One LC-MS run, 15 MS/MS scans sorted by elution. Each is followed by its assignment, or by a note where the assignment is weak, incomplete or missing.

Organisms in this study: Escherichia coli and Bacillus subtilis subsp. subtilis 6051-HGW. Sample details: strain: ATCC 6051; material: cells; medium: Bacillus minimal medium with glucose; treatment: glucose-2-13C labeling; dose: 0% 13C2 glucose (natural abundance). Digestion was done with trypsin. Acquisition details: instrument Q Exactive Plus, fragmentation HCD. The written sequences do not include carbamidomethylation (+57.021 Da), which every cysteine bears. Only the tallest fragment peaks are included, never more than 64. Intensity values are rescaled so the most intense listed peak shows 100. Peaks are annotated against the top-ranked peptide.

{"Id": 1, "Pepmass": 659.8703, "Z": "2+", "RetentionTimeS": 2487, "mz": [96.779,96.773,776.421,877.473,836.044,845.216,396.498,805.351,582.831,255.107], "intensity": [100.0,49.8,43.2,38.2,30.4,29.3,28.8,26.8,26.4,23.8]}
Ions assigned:
y7 776.42
y8 877.47
Match: VAGTITGSEISKR (confidence 60%)

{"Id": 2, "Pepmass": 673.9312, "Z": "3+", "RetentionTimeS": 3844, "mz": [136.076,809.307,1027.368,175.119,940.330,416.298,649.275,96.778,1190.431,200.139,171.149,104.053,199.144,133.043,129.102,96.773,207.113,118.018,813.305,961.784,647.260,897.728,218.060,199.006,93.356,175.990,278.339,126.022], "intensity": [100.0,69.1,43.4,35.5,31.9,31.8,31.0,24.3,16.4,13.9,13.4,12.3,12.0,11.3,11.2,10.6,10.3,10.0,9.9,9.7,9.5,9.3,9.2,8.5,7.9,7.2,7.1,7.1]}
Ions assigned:
imm(Y) 136.08
y6 809.31
y8 1027.37
y1 175.12
y7 940.33
y5 649.28
y9 1190.43
imm(M) 104.05
imm(C(cam)) 133.04
b8-NH3 813.31
b2 218.06
Match: GCNIENAAYSMCNCAER (confidence 90%)
Elemental formula: C77H122N26O30S4
Calculated mass: 2018.7703 Da
Cleavages seen: 7 of 16
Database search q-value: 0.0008
Stretches of unproven order: G1-C2, N3-A8, N13-E16

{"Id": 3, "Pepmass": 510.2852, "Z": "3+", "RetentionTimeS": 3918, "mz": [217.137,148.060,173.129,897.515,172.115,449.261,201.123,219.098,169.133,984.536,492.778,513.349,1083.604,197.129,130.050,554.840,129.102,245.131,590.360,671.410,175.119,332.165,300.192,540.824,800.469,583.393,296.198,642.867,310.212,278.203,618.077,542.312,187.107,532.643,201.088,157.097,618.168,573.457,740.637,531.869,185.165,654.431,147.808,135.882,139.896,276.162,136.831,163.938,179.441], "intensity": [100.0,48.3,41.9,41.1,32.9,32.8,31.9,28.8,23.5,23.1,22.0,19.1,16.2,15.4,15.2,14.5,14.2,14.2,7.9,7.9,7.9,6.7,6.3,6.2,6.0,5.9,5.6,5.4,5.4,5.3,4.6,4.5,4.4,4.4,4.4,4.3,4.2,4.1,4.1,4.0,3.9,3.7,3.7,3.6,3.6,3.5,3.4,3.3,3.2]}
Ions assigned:
y1 148.06
y2 219.10
y1-H2O 130.05
b10^2+ 554.84
b2^2+ 129.10
b11^2+ 590.36
b5 583.39
VVP internal 296.20
PVL internal 310.21
y2-H2O 201.09
Match: KKQVVPVLTDAMAE (confidence 90%)
Elemental formula: C67H117N17O21S
Calculated mass: 1527.8331 Da
Cleavages seen: 6 of 13
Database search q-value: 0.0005
Stretches of unproven order: Q3-V5, P6-D10

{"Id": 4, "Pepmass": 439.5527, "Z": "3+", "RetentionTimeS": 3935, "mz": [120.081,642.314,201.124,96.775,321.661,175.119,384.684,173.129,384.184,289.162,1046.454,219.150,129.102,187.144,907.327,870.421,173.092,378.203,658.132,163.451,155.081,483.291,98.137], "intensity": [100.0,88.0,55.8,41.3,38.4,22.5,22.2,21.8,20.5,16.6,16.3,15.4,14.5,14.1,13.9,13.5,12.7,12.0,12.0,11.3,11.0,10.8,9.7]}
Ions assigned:
imm(F) 120.08
y6 642.31
y6^2+ 321.66
y1 175.12
y8 870.42
a2 173.09
y7^2+ 378.20
Match: EAFVDIGAMHAR (confidence 90%)
Elemental formula: C57H89N17O17S
Calculated mass: 1315.6343 Da
Cleavages seen: 4 of 11
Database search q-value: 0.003
Stretches of unproven order: E1-V4, G7-A11

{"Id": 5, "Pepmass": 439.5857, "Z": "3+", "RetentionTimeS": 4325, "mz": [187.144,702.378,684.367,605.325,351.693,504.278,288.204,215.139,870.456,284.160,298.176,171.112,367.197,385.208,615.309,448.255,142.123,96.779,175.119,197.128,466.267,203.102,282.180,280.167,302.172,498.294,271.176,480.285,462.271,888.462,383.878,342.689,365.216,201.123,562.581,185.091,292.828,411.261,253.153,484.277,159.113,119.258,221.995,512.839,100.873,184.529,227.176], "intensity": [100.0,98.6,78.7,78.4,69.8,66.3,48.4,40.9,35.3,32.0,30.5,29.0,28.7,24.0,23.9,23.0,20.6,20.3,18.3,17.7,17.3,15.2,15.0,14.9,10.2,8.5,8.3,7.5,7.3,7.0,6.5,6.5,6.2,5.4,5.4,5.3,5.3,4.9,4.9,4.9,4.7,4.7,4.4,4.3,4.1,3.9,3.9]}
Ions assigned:
a2 187.14
y6 702.38
y6-H2O 684.37
y5 605.33
y6^2+ 351.69
y4 504.28
y2 288.20
b2 215.14
SVP internal 284.16
b3-H2O 298.18
SVPT internal 385.21
y1 175.12
b2-H2O 197.13
TT internal 203.10
TIS internal 302.17
b5-H2O 498.29
y2-NH3 271.18
y6-H2O^2+ 342.69
IS internal 201.12
TT-H2O internal 185.09
b4-H2O 411.26
Match: ITTISVPTSELR (confidence 99%)
Elemental formula: C57H101N15O20
Calculated mass: 1315.7347 Da
Cleavages seen: 6 of 11
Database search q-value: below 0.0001
Stretches of unproven order: I1-T2, T3-V6, S9-E10

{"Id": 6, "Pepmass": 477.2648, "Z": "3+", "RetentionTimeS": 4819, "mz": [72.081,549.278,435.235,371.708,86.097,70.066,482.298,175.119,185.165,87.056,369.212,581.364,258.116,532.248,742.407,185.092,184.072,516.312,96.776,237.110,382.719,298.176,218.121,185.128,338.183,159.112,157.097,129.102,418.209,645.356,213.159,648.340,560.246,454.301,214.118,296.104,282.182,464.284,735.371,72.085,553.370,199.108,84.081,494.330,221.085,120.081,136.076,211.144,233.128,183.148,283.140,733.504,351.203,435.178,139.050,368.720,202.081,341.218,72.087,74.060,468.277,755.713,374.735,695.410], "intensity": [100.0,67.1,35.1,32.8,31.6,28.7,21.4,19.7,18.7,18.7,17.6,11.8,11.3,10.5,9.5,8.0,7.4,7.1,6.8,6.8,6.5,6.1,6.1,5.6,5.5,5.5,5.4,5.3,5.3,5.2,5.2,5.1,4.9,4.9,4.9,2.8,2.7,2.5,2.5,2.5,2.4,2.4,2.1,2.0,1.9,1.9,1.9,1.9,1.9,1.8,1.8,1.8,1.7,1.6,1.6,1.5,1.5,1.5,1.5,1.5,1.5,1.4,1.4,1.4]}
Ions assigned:
imm(V) 72.08
y4 549.28
y3 435.24
imm(L/I) 86.10
imm(P) 70.07
b5 482.30
y1 175.12
LV-CO internal 185.17
imm(N) 87.06
b4 369.21
b6 581.36
y4-NH3 532.25
b2 185.09
NS-H2O internal 184.07
b3 298.18
y3^2+ 218.12
IA internal 185.13
y2 338.18
a2 157.10
y3-NH3 418.21
LV internal 213.16
y5 648.34
a5 454.30
VN internal 214.12
PIA internal 282.18
b5-H2O 464.28
y6 735.37
a6 553.37
PIALV internal 494.33
imm(Y) 136.08
PI internal 211.14
PI-CO internal 183.15
b4-H2O 351.20
NS internal 202.08
a4 341.22
b7 695.41
Match: SPIALVNSVNPYR (confidence 99%)
Elemental formula: C64H104N18O19
Calculated mass: 1428.7725 Da
Cleavages seen: 11 of 12
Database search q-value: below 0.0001
Stretches of unproven order: S1-P2

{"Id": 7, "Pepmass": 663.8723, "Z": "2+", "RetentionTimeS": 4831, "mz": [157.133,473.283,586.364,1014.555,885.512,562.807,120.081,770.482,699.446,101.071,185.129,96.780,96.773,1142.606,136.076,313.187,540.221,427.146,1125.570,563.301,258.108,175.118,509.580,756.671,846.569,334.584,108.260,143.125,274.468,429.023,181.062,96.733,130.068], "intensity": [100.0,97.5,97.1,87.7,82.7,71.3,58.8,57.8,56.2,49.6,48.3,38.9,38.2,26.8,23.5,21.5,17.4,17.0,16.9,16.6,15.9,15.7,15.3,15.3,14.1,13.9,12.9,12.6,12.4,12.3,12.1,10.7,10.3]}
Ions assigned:
a2 157.13
y4 473.28
y5 586.36
y9 1014.56
y8 885.51
y10-H2O^2+ 562.81
y7 770.48
y6 699.45
imm(Q) 101.07
b2 185.13
y10 1142.61
b3 313.19
b5-NH3 540.22
y10-NH3^2+ 563.30
QE internal 258.11
y1 175.12
Match: AIQEDALLALNR (confidence 99%)
Elemental formula: C57H99N17O19
Calculated mass: 1325.7303 Da
Cleavages seen: 8 of 11
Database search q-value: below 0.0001
Stretches of unproven order: A1-I2, A9-N11

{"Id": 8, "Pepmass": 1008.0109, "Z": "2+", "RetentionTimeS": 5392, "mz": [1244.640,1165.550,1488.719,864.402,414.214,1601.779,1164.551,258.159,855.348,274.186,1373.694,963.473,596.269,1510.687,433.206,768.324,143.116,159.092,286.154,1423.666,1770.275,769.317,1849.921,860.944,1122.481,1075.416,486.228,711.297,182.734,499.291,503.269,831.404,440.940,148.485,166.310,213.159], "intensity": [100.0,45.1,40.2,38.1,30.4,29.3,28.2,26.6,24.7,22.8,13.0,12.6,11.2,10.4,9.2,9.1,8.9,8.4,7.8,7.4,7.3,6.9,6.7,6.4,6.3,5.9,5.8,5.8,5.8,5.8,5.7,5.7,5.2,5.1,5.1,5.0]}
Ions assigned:
y12 1244.64
y14 1488.72
y8 864.40
b3 414.21
y15 1601.78
a2 258.16
y2 274.19
y13 1373.69
y9 963.47
imm(W) 159.09
b2 286.15
LV internal 213.16
Match: WVQIDEPALVTASSEDVR (confidence 90%)
Elemental formula: C88H139N23O31
Calculated mass: 2014.0007 Da
Cleavages seen: 8 of 17
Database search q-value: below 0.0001
Stretches of unproven order: W1-V2, P7-L9, T11-D16, V17-R18

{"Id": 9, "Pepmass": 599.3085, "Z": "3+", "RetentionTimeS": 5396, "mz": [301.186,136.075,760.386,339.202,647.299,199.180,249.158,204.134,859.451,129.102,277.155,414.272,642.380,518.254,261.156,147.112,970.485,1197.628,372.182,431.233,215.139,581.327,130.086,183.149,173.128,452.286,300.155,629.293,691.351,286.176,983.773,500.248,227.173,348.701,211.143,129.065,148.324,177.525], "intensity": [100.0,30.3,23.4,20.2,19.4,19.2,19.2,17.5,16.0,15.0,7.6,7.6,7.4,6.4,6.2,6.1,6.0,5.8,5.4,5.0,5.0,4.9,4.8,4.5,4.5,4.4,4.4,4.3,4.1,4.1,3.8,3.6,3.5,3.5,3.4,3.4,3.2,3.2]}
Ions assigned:
y3 301.19
imm(Y) 136.08
y14^2+ 760.39
a2 249.16
y2 204.13
y1-H2O 129.10
b2 277.16
y4 414.27
y6 642.38
y1 147.11
b4-H2O 431.23
LT internal 215.14
y1-NH3 130.09
IP-CO internal 183.15
LTA internal 286.18
IP internal 211.14
Match: YLTALEEGNYDIIPGK (confidence 90%)
Elemental formula: C82H126N18O27
Calculated mass: 1794.9040 Da
Cleavages seen: 6 of 15
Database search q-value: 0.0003
Stretches of unproven order: Y1-L2, T3-Y10, D11-I12

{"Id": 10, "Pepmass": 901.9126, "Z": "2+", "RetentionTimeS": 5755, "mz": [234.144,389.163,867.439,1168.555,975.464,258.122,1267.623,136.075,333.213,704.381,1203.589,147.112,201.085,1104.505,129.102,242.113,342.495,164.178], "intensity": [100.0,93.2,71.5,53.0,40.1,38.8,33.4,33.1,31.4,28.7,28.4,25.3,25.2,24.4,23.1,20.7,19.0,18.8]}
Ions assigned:
y2 234.14
b4 389.16
y7 867.44
y9 1168.56
y10 1267.62
imm(Y) 136.08
y3 333.21
y6 704.38
y1 147.11
AE internal 201.09
y1-H2O 129.10
b3-H2O 242.11
Match: TSAEM(ox)VDWYEELVSK (confidence 99%)
Elemental formula: C79H119N17O29S
Calculated mass: 1801.8080 Da
Cleavages seen: 8 of 14
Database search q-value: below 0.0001
Stretches of unproven order: T1-E4, D7-W8, E10-L12

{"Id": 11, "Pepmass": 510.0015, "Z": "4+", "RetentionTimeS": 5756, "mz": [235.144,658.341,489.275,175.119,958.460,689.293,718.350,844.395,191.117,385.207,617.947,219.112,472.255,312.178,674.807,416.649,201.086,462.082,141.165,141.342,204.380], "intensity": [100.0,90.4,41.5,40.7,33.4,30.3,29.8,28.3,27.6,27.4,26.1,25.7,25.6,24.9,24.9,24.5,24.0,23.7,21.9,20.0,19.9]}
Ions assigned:
y6 658.34
y1 175.12
y9 958.46
b7 718.35
y8 844.40
a2 191.12
AELA internal 385.21
b2 219.11
y2 312.18
AE internal 201.09
Match: AFAELADVYVNDAFGAAHR (confidence 90%)
Elemental formula: C92H133N25O28
Calculated mass: 2035.9752 Da
Cleavages seen: 7 of 18
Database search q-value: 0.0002
Stretches of unproven order: A1-F2, A3-D7, V8-V10, D12-A13, F14-A17

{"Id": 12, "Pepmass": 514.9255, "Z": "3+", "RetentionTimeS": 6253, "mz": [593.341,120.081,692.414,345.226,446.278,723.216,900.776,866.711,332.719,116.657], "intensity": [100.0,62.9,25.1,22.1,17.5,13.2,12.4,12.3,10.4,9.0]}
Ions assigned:
y5 593.34
imm(F) 120.08
y6 692.41
y3 345.23
y4 446.28
Match: ADEYGIAMVFTGIR (confidence 90%)
Elemental formula: C69H107N17O21S
Calculated mass: 1541.7548 Da
Cleavages seen: 4 of 13
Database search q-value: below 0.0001
Stretches of unproven order: A1-M8, G12-R14

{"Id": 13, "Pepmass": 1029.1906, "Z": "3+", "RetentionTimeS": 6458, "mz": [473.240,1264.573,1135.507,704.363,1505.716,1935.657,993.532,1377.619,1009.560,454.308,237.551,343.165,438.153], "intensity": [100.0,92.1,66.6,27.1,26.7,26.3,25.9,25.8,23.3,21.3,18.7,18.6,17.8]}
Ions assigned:
PFID internal 473.24
y11 1264.57
y10 1135.51
y6 704.36
y13 1505.72
b10 1009.56
b5 454.31
DVQ internal 343.17
Match: VIAAVANEQLPFIDVQIESENTSDEVVR (confidence 60%)

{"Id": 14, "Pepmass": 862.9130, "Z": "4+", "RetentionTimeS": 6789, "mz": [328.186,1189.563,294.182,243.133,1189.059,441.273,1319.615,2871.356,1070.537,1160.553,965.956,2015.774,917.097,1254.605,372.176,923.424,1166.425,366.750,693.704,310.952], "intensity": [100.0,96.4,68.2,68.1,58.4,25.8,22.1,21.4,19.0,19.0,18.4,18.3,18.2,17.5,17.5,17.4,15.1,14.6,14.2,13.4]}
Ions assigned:
b3 328.19
y21^2+ isotope 1189.56
y2 294.18
LE internal 243.13
y21^2+ 1189.06
b4 441.27
y9 1070.54
y20^2+ 1160.55
y17^2+ 965.96
y22^2+ 1254.61
ELE internal 372.18
Match: DIVLELEEMGFEIEASHHEVAPGQHEIDFK (confidence 90%)
Elemental formula: C153H230N38O51S
Calculated mass: 3447.6293 Da
Cleavages seen: 8 of 29
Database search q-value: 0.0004
Stretches of unproven order: D1-V3, E5-E8, F11-I13, E14-A21, P22-D28, F29-K30

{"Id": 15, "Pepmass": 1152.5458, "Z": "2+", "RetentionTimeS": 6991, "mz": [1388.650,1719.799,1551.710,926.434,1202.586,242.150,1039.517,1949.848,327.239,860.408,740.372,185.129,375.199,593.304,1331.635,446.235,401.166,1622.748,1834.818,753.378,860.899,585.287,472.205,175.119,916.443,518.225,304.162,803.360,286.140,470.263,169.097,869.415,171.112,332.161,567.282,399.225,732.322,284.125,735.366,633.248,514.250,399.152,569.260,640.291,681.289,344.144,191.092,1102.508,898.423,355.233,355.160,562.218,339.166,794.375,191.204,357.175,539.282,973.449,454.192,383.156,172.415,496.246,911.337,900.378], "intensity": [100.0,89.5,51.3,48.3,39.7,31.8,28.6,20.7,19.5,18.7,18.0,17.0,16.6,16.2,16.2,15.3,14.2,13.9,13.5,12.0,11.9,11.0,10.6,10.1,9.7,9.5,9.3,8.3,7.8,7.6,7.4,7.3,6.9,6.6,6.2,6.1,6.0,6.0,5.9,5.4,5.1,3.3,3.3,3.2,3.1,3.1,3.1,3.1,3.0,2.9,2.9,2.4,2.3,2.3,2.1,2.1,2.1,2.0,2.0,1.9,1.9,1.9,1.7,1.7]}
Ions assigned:
y12 1388.65
y15 1719.80
y13 1551.71
y8 926.43
y10 1202.59
b3 242.15
y9 1039.52
y17 1949.85
a4 327.24
y15^2+ 860.41
y6 740.37
b2 185.13
y3 375.20
y5 593.30
y11 1331.64
y4 446.24
GIDD internal 401.17
y14 1622.75
y16 1834.82
b8 753.38
b6 585.29
y1 175.12
b9 916.44
PAYGE internal 518.23
y2 304.16
y14-NH3^2+ 803.36
GID internal 286.14
b5 470.26
PA internal 169.10
y7 869.42
LG internal 171.11
PAY internal 332.16
b6-H2O 567.28
LGID internal 399.23
DPA internal 284.13
b8-H2O 735.37
DDPA internal 399.15
PAYGEY internal 681.29
IDD internal 344.14
b11 1102.51
b9-H2O 898.42
b4 355.23
Match: ALGIDDPAYGEYLGEFFAAER (confidence 99%)
Elemental formula: C106H150N24O34
Calculated mass: 2303.0746 Da
Cleavages seen: 19 of 20
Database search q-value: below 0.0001
Stretches of unproven order: A1-L2